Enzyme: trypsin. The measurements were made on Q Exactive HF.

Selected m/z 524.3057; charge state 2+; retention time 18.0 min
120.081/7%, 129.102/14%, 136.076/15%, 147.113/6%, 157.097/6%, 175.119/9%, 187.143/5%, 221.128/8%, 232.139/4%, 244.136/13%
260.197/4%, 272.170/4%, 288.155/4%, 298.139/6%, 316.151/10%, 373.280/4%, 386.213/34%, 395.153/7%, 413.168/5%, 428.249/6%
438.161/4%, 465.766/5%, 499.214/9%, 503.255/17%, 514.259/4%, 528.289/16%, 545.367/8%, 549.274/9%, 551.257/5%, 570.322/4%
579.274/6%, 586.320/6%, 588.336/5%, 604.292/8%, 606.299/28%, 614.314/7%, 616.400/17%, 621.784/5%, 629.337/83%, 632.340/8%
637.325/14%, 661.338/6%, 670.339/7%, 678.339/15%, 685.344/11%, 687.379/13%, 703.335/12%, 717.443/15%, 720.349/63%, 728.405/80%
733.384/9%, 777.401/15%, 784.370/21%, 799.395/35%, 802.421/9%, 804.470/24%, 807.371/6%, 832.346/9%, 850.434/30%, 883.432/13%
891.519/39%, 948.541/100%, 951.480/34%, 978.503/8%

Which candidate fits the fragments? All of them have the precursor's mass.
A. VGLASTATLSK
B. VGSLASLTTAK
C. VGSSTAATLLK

VGSSTAATLLK, candidate C.

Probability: 99%
Annotation:
m/z 129.102: a2
m/z 147.113: y1
m/z 157.097: b2
m/z 260.197: y2
m/z 373.280: y3
m/z 465.766: y10-H2O++
m/z 503.255: b6
m/z 545.367: y5
m/z 616.400: y6
m/z 717.443: y7
m/z 804.470: y8
m/z 891.519: y9
m/z 948.541: y10